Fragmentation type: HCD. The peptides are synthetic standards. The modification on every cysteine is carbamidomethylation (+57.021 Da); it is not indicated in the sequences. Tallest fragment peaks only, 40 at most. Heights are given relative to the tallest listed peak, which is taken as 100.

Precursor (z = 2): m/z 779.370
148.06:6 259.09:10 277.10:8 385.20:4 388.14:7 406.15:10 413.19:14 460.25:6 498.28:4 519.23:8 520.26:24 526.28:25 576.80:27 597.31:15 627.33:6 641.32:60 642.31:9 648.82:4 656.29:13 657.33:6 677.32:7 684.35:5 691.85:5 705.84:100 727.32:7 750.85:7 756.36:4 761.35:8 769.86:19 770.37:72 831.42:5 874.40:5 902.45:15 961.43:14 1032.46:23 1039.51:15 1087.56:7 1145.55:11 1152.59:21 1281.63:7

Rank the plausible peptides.
FGAHLASFAHIEEE
Chance of being right: 99%

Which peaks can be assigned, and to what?
y(1) 148.06, y(2)-H2O 259.09, y(2) 277.10, a(4) 385.20, y(3)-H2O 388.14, y(3) 406.15, b(4) 413.19, a(5) 498.28, y(4) 519.23, b(10)^2 520.26, b(5) 526.28, b(11)^2 576.80, b(6) 597.31, b(12)^2 641.32, y(5) 656.29, y(12)^2 677.32, b(7) 684.35, b(13)^2 705.84, y(6) 727.32, precursor-H2O^2 770.37, b(8) 831.42, y(7) 874.40, b(9) 902.45, y(8) 961.43, y(9) 1032.46, b(10) 1039.51, y(10) 1145.55, b(11) 1152.59, b(12) 1281.63

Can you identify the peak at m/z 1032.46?
The peak at m/z 1032.46 is assigned to y(9), which represents the last 9 residues (ASFAHIEEE), charge 1+.

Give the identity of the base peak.
That peak, m/z 705.84, is b(13)^2: the first 13 residues (FGAHLASFAHIEE), charge 2+.

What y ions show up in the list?
y1, y2, y3, y4, y5, y6, y7, y8, y9, y10 and y12.

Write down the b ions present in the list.
b4, b5, b6, b7, b8, b9, b10, b11, b12 and b13.